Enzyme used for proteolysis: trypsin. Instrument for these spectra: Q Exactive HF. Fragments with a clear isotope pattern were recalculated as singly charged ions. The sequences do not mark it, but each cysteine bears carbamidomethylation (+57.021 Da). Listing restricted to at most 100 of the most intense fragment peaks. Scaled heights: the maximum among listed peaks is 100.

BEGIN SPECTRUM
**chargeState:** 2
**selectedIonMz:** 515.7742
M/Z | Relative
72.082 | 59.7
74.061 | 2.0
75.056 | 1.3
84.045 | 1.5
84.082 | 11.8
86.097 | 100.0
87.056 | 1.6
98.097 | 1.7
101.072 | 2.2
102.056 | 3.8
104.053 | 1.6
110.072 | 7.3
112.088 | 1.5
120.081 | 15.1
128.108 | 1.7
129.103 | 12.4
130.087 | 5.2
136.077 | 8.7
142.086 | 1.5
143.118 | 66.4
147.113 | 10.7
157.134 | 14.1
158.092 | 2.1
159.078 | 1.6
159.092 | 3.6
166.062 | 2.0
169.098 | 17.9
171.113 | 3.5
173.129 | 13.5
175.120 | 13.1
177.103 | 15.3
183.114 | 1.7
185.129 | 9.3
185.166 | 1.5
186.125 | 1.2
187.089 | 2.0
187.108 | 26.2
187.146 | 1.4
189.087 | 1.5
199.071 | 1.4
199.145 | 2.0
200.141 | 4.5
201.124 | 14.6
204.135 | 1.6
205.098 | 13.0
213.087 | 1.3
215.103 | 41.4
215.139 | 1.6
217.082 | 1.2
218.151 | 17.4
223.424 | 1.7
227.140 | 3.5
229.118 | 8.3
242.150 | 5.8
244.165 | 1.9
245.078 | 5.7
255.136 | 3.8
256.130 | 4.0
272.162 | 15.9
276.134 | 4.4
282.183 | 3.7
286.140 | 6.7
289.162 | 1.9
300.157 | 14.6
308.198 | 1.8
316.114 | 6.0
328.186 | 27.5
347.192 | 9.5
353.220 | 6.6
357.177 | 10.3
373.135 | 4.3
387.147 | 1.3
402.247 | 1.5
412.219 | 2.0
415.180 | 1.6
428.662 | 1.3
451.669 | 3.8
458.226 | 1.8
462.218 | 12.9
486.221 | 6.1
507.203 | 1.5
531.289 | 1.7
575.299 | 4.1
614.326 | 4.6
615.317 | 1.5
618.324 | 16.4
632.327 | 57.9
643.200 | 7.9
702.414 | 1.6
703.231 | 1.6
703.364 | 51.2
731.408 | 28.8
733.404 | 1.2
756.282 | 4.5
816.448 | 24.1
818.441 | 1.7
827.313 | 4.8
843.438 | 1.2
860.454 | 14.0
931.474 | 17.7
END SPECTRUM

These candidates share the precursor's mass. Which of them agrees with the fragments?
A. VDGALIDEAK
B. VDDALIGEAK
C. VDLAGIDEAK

VDLAGIDEAK, choice C. Compare the matched b and y ions: 8 for A, 6 for B and 11 for C.

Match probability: 0.99
Annotated peaks:
| m/z | ion |
|---|---|
| 72.082 | imm. V |
| 84.045 | imm. E-H2O |
| 84.082 | imm. K-NH3 |
| 86.097 | imm. L/I |
| 102.056 | imm. E |
| 129.103 | y1-H2O |
| 130.087 | y1-NH3 |
| 143.118 | GI-CO internal |
| 147.113 | y1 |
| 157.134 | LA-CO internal |
| 171.113 | GI internal |
| 185.129 | LA internal |
| 187.108 | a2 |
| 200.141 | y2-H2O |
| 201.124 | y2-NH3 |
| 215.103 | b2 |
| 217.082 | DE-CO internal |
| 218.151 | y2 |
| 229.118 | DL internal |
| 242.150 | LAG internal |
| 245.078 | DE internal |
| 286.140 | GID internal |
| 300.157 | DLA internal |
| 316.114 | DEA internal |
| 328.186 | b3 |
| 347.192 | y3 |
| 357.177 | DLAG internal |
| 415.180 | GIDE internal |
| 462.218 | y4 |
| 575.299 | y5 |
| 632.327 | y6 |
| 703.364 | y7 |
| 816.448 | y8 |
| 931.474 | y9 |